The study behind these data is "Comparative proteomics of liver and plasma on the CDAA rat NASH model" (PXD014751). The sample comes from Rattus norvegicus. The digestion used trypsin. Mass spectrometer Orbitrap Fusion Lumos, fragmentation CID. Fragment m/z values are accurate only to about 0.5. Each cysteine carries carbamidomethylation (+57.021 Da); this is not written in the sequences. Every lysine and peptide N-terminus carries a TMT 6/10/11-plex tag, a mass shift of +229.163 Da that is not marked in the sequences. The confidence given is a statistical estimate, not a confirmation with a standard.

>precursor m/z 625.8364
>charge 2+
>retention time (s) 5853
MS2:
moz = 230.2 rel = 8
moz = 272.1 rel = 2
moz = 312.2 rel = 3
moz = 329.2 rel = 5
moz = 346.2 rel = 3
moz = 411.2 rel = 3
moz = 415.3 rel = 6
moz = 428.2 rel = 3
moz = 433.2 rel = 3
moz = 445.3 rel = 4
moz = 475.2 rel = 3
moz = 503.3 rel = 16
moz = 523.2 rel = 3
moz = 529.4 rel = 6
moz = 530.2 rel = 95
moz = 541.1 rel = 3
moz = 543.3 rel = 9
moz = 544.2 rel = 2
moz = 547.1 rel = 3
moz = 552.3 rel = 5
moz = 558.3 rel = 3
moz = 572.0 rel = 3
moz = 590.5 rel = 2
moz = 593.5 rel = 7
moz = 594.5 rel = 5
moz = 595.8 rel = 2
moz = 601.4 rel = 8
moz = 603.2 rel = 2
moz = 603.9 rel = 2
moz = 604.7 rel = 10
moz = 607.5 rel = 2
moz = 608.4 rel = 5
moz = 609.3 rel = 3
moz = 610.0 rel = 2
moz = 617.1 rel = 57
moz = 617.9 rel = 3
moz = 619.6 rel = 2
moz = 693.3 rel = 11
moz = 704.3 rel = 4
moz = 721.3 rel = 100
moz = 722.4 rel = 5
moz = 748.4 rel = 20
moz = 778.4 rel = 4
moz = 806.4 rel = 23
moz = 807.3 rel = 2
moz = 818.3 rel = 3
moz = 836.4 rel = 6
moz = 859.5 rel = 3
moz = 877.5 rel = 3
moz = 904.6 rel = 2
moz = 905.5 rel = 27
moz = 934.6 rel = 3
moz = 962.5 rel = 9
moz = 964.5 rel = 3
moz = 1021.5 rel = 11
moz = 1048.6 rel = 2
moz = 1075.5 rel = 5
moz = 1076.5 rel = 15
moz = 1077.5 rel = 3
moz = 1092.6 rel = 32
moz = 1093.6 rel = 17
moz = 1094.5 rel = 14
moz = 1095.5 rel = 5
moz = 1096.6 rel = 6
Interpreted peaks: 721.3 y6+, 530.2 b3+, 617.1 p-H2O++, 905.5 b6+, 806.4 b5+, 1076.5 b8+, 693.3 b4+, 962.5 b7+, 836.4 y7+, 415.3 b2+, 329.2 y3-NH3+, 722.4 y6+ M+1, 445.3 y4+, 704.3 y6-NH3+, 778.4 a5+, 964.5 y8+, 428.2 y4-NH3+, 346.2 y3+, 1077.5 b8+ M+1, 558.3 y5+, 818.3 y7-H2O+, 807.3 b5+ M+1, 272.1 y2-NH3+
Sequences that fit:
1. GQDYLVGNR | very strong, 99%
Mods: only the fixed ones
Chemical formula: C51[13C]4H88N15[15N]O17
Share of listed intensity explained: 61%
Neutral mass: 1249.658 Da
Termini: one end was not made by the enzyme
Order not shown by the fragments: none